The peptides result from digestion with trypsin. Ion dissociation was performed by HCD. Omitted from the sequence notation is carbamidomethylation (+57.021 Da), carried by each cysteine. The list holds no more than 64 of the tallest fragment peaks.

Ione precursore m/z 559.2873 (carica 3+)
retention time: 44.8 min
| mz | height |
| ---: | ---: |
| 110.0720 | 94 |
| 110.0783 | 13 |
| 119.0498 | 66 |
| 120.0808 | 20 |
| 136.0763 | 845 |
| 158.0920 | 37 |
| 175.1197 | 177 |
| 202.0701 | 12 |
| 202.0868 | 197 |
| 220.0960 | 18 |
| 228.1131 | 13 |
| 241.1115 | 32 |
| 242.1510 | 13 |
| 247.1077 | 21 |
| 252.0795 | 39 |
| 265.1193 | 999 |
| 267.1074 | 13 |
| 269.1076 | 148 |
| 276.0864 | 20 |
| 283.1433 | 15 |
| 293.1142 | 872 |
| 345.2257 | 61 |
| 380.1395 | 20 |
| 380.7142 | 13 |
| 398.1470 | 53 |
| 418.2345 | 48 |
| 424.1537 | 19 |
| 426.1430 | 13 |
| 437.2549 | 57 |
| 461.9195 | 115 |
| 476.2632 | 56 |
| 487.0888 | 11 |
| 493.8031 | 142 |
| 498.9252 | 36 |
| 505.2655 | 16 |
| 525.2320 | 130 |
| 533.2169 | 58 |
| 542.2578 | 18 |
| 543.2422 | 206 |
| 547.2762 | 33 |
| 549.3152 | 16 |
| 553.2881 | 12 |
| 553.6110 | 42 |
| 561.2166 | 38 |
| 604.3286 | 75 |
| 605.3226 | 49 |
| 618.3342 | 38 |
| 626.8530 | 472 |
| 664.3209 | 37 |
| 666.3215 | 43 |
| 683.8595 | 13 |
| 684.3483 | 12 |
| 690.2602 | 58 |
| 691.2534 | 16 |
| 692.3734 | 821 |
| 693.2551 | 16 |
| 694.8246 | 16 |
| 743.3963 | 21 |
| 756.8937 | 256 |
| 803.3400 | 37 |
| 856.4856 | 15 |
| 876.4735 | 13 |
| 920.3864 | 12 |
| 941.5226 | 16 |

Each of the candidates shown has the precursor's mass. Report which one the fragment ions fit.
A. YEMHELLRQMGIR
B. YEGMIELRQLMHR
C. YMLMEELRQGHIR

Pick A, YEMHELLRQMGIR.

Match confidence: 0.99
Peaks accounted for: 265.1193 a(2), 293.1142 b(2), 136.0763 Y immonium, 692.3734 y(11)²⁺, 626.8530 y(10)²⁺, 756.8937 y(12)²⁺, 175.1197 y(1), 269.1076 MH internal, 493.8031 y(8)²⁺, 461.9195 y(11)³⁺, 110.0720 H immonium, 604.3286 y(5), 345.2257 y(3), 533.2169 a(4), 690.2602 b(5), 437.2549 y(7)²⁺, 476.2632 y(4), 418.2345 y(10)³⁺, 666.3215 b(10)²⁺, 553.6110 precursor-NH3³⁺, 618.3342 y(10)-NH3²⁺, 561.2166 b(4), 158.0920 y(1)-NH3, 803.3400 b(6), 241.1115 MH-CO internal, 743.3963 y(6)-NH3, 424.1537 b(3), 549.3152 y(9)-H2O²⁺, 694.8246 b(11)²⁺, 856.4856 y(7)-NH3, 683.8595 y(11)-NH3²⁺, 267.1074 HE internal, 380.7142 y(6)²⁺, 553.2881 precursor-H2O³⁺